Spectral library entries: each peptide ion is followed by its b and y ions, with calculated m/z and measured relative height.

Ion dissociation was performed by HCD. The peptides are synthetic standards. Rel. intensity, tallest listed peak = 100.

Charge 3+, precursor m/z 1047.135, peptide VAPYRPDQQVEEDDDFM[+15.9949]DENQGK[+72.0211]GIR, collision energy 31
171.113 21 b2
175.119 66 y1
268.166 2 b3
288.203 7 y2
345.224 100 y3
528.267 19 b9^2
545.341 10 y4
577.801 5 b10^2
587.330 33 b5
602.362 57 y5
618.288 5 y10^2
691.822 10 y11^2
706.844 4 b12^2
730.421 15 y6
799.410 9 b7
844.464 33 y7
927.468 4 b8
928.884 2 y15^2
952.919 2 b16^2
973.506 18 y8
993.405 4 y16^2
1055.527 10 b9
1083.950 4 b18^2
1088.533 40 y9
1154.595 16 b10
1228.511 1 y20^2
1235.568 22 y10
1283.638 12 b11
1355.088 2 y22^2
1382.637 6 y11
1398.090 1 b23^2
1412.680 3 b12
1485.146 5 y24^2
1527.707 5 b13
1612.691 3 y13
1642.734 2 b14
1757.761 7 b15
1856.760 1 y15
1985.803 4 y16

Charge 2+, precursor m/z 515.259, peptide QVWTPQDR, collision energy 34
175.119 100 y1
228.134 7 b2
418.204 40 y3
515.257 43 y4
515.261 43 b4
740.373 8 b6
802.384 4 y6

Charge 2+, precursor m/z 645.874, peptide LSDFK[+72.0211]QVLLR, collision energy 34
175.119 48 y1
201.123 17 b2
288.203 100 y2
316.150 20 b3
401.287 31 y3
414.769 6 y6^2
463.219 9 b4
488.303 8 y7^2
500.355 30 y4
628.414 74 y5
663.335 3 b5
791.393 2 b6
828.530 65 y6
890.462 2 b7
975.599 46 y7
1090.625 56 y8
1177.658 50 y9

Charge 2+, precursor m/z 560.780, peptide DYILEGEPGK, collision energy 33
147.113 33 y1
204.134 12 y2
244.129 20 y5^2
279.098 59 b2
301.187 100 y3
392.182 13 b3
430.230 5 y4
487.251 19 y5
616.294 29 y6
729.378 52 y7
842.462 22 y8

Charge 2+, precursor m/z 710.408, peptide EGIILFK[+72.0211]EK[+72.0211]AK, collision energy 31
147.113 18 y1
187.071 46 b2
218.150 12 y2
300.155 73 b3
413.239 25 b4
418.266 24 y3
447.750 9 y6^2
504.292 8 y7^2
526.324 3 b5
547.309 34 y4
560.834 2 y8^2
673.392 2 b6
747.425 50 y5
873.508 1 b7
894.493 100 y6
1002.551 1 b8
1007.577 92 y7
1120.661 33 y8
1202.667 1 b9
1233.745 2 y9
1290.767 1 y10

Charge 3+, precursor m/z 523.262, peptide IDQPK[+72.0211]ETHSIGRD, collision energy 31
174.087 2 y3^2
229.118 19 b2
290.146 3 y2
342.675 7 y6^2
347.167 9 y3
357.177 8 b3
392.198 2 b6^2
393.199 5 y7^2
457.720 10 y8^2
460.251 8 y4
511.251 1 b8^2
547.283 25 y5
557.778 14 y9^2
606.304 100 y10^2
654.346 1 b5
670.334 1 y11^2
684.342 23 y6
727.847 18 y12^2
783.388 2 b6
785.390 11 y7
884.436 1 b7
914.433 14 y8
1114.549 5 y9
1211.601 8 y10

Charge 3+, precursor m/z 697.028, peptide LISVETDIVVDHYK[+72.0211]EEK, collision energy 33
147.113 100 y1
227.175 63 b2
276.155 15 y2
314.207 17 b3
413.276 11 b4
774.383 10 y12^2
838.904 27 y13^2
905.436 34 y6
931.955 41 y15^2
1020.463 48 y7
1119.532 46 y8
1218.600 47 y9

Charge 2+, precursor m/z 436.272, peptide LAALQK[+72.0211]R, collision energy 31
175.119 15 y1
185.128 68 b2
256.166 23 b3
308.692 9 y4^2
344.211 5 y5^2
369.250 1 b4
375.235 9 y2
379.730 2 y6^2
497.308 1 b5
503.294 45 y3
616.378 34 y4
687.415 100 y5
758.452 44 y6

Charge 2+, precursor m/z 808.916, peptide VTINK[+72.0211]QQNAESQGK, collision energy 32
147.113 1 y1
201.123 34 b2
204.134 19 y2
332.193 7 y3
419.225 33 y4
428.250 19 b4
548.267 100 y5
595.294 10 y10^2
619.305 22 y6
628.366 7 b5
708.857 3 y12^2
733.348 23 y7
861.406 44 y8
989.465 27 y9
1069.564 6 b9
1189.581 14 y10
1303.624 12 y11

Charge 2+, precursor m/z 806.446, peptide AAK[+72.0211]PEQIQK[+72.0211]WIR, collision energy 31
143.081 13 b2
175.119 13 y1
288.203 10 y2
343.198 68 b3
474.282 7 y3
522.303 1 y7^2
569.293 2 b5
635.351 20 y9^2
674.398 7 y4
697.352 1 b6
719.390 1 b11^2
735.409 12 y10^2
802.457 21 y5
810.436 2 b7
915.541 14 y6
938.494 2 b8
1043.600 9 y7
1172.642 7 y8
1269.695 100 y9

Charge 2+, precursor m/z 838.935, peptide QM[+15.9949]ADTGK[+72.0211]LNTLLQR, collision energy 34
175.119 62 y1
276.101 27 b2
303.178 39 y2
416.262 40 y3
529.346 24 y4
630.393 29 y5
744.436 98 y6
857.520 100 y7
1057.636 47 y8
1114.658 99 y9
1215.706 90 y10
1330.733 48 y11
1401.770 79 y12